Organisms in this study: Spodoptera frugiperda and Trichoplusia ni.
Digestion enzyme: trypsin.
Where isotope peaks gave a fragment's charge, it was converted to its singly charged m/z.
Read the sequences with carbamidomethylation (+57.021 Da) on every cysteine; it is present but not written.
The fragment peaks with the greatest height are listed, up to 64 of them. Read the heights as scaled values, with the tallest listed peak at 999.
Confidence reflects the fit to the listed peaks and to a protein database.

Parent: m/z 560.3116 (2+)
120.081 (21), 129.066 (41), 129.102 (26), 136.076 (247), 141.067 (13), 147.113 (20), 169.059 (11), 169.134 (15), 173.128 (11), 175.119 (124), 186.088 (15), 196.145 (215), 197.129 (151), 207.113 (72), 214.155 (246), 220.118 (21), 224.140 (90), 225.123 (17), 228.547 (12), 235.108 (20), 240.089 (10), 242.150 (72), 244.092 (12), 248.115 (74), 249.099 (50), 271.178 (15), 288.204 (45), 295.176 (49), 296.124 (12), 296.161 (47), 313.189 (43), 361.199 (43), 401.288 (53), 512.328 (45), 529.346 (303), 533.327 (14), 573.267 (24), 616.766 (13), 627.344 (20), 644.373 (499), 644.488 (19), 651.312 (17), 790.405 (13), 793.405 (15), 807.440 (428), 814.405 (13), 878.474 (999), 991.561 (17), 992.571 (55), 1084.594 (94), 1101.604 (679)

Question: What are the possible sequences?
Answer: QLAYDQLLR, probability 99%

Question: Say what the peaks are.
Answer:
- y1, 175.119
- y2, 288.204
- y3, 401.288
- y4, 529.346
- y5, 644.373
- y6, 807.440
- y7, 878.474
- y8, 991.561
- b2, 242.150
- b3, 313.189
- y2-NH3, 271.178
- y5-NH3, 627.344
- y6-NH3, 790.405
- b2-H2O, 224.140
- b2-NH3, 225.123
- b3-H2O, 295.176
- b3-NH3, 296.161
- b5-H2O, 573.267
- b7-H2O, 814.405
- a2, 214.155
- internal AY-CO, 207.113
- internal AY, 235.108
- internal DQ, 244.092
- imm. Y, 136.076

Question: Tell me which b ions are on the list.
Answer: b2 and b3.

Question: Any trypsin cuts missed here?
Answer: None present.